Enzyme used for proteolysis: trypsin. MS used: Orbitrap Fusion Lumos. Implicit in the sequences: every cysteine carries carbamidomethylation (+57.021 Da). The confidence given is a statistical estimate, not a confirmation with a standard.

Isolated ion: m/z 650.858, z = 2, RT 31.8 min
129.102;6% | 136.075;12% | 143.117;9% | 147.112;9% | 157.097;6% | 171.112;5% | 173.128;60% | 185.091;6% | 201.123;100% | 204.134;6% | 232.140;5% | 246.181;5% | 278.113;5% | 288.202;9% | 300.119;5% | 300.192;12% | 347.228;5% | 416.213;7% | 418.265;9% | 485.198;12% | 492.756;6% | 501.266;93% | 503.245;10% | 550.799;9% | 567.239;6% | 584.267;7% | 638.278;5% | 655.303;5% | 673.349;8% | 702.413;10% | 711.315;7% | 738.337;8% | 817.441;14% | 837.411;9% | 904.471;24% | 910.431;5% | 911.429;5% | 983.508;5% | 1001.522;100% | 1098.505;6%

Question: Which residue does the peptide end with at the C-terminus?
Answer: The residue is lysine (K).

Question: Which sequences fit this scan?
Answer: {"SIVPSDNAVATVK": "99%"}

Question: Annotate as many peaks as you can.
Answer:
y1-18: 129.102
internal AV-28: 143.117
y1: 147.112
internal PS-28: 157.097
internal AV: 171.112
a2: 173.128
internal PS: 185.091
b2: 201.123
y2: 246.181
internal PSD: 300.119
b3: 300.192
y3: 347.228
y4: 418.265
internal PSDNA: 485.198
y10-17(2+): 492.756
y10(2+): 501.266
y11(2+): 550.799
internal PSDNAV: 584.267
y7: 702.413
y8: 817.441
y9: 904.471
y10-18: 983.508
y10: 1001.522